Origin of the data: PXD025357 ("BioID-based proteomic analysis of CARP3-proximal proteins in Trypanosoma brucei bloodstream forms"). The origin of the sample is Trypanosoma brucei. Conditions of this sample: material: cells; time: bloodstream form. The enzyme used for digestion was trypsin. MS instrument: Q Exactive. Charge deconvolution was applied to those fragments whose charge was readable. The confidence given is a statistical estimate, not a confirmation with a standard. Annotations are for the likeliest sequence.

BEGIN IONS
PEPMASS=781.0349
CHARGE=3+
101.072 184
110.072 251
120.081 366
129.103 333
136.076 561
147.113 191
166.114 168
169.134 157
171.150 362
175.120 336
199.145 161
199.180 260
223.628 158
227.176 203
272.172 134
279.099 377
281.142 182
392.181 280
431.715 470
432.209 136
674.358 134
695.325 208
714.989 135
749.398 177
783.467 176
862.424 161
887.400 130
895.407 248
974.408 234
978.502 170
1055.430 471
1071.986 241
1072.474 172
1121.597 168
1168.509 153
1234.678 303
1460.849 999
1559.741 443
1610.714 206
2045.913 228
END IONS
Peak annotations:
ion	m/z
y1+	175.120
y2++	166.114
y3++	223.628
y4++	281.142
y5+	674.358
y7+	862.424
y7++	431.715
y14++	887.400
y17+	2045.913
y18++	1071.986
y18+++	714.989
b2+	199.145
a2+	171.150
imm Q	101.072
imm Y	136.076
Candidates, best first:
1. VVPGTNYNLEIQC(+47.98)GMIDDRR (prob. 80%)
2. something else (prob. 20%)
Observed mass: 2340.083 Da